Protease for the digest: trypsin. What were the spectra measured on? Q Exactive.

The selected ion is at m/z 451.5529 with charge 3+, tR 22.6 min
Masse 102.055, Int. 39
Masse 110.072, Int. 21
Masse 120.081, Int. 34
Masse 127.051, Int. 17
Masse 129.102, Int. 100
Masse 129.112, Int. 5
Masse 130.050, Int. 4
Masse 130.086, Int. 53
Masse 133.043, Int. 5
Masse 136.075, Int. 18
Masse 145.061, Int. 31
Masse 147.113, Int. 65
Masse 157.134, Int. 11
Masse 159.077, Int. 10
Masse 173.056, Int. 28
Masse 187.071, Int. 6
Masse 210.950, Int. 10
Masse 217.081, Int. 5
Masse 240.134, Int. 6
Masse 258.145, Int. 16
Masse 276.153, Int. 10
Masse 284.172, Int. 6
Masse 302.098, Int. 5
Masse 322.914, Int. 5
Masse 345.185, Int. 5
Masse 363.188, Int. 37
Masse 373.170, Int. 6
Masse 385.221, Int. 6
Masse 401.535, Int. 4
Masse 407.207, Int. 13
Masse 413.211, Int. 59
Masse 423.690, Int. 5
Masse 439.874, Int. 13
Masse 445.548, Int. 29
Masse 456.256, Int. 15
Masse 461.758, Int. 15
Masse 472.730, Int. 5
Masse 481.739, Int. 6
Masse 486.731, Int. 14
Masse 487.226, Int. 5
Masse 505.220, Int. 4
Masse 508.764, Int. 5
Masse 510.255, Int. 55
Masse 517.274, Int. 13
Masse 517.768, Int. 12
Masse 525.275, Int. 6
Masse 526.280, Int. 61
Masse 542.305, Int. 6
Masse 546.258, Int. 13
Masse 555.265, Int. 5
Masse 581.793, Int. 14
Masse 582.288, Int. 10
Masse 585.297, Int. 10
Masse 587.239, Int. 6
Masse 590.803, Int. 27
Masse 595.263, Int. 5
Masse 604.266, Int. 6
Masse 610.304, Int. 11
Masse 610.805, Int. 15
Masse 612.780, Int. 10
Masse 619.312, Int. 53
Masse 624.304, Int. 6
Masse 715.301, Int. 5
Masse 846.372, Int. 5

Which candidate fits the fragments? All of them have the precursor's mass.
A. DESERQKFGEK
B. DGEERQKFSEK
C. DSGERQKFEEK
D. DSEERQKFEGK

B, that is, DGEERQKFSEK.

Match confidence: 0.99
Peak assignments:
147.11,y1
276.15,y2
363.19,y3
510.26,y4
461.76,y7++
526.28,y8++
590.80,y9++
619.31,y10++
413.21,y10+++
173.06,b2
302.10,b3
587.24,b5
715.30,b6
129.10,y1-H2O
130.09,y1-NH3
258.15,y2-H2O
517.27,y8-H2O++
517.77,y8-NH3++
581.79,y9-H2O++
582.29,y9-NH3++
610.30,y10-H2O++
610.81,y10-NH3++
486.73,b8-H2O++
487.23,b8-NH3++
595.26,b10-NH3++
145.06,a2
445.55,p-H2O+++
159.08,GE-CO internal
187.07,GE internal
217.08,SE internal
542.31,ERQK internal
102.06,Imm-E
120.08,Imm-F